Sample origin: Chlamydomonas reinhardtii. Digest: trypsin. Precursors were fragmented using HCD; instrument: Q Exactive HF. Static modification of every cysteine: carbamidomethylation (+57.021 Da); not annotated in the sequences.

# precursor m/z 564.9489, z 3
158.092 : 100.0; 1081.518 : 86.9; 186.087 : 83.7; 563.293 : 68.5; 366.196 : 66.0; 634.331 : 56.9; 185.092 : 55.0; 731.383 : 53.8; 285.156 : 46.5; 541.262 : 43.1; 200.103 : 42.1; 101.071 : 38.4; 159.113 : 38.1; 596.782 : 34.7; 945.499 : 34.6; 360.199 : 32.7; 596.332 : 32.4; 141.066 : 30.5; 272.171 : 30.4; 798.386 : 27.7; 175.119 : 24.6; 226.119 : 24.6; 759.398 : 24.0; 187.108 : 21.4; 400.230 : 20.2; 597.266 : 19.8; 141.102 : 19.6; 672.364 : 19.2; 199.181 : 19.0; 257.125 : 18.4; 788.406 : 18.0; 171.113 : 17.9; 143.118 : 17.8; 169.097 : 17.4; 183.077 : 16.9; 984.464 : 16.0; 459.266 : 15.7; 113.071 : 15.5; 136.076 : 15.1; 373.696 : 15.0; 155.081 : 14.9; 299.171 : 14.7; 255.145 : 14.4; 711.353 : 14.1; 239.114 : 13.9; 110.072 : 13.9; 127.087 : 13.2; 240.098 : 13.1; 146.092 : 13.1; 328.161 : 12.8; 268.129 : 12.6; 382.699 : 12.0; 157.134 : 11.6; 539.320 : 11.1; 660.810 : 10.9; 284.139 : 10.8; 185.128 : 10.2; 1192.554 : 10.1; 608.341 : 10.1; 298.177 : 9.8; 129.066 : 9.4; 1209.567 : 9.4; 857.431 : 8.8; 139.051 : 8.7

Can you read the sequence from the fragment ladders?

The precursor sits at m/z 564.9489 with charge 3+, so the neutral mass is 1691.825 Da.

The y ladder begins at 19.018 (water plus a proton) and is read from the C-terminus:
y1 175.119: +156.101 = R
y3 360.199: +185.080 = a mass that would fit A + N, or G + Q
y4 459.266: +99.067 = V
y5 596.332: +137.066 = H
y6 711.353: +115.021 = D
y7 798.386: +87.033 = S
y8 984.464: +186.078 = W
y9 1081.518: +97.054 = P
y10 1209.567: +128.049 = Q
Taking the last y ion from MH+ leaves 483.27 = an unresolved gap

b ions, from the N-terminus, starting at a proton (1.007):
b2 186.087: +185.080 = a mass that would fit A + N, or G + Q
b3 285.156: +99.069 = V

The complement of y 1209.567 lies 199.12 from b 285.156: a mass that would fit A + K

These singly charged ions give only part of the sequence: <185.080>V<199.12>QPWSDHV<185.080>R.

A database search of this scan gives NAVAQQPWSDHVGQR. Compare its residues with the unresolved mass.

The gap of 185.080 is NA, calculated 185.080.
The gap of 199.12 is AQ, calculated 199.096.
The gap of 185.080 is GQ, calculated 185.080.
Whole peptide: calculated 1691.813 Da, measured 1691.825.

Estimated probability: 0.99
Assigned peaks:
- 175.119: y1
- 360.199: y3
- 459.266: y4
- 596.332: y5
- 711.353: y6
- 798.386: y7
- 984.464: y8
- 1081.518: y9
- 541.262: y9++
- 1209.567: y10
- 186.087: b2
- 285.156: b3
- 1192.554: y10-NH3
- 596.782: y10-NH3++
- 660.810: y11-NH3++
- 268.129: b3-NH3
- 158.092: a2
- 299.171: VAQ internal
- 328.161: AQQ internal
- 101.071: imm Q
- 110.072: imm H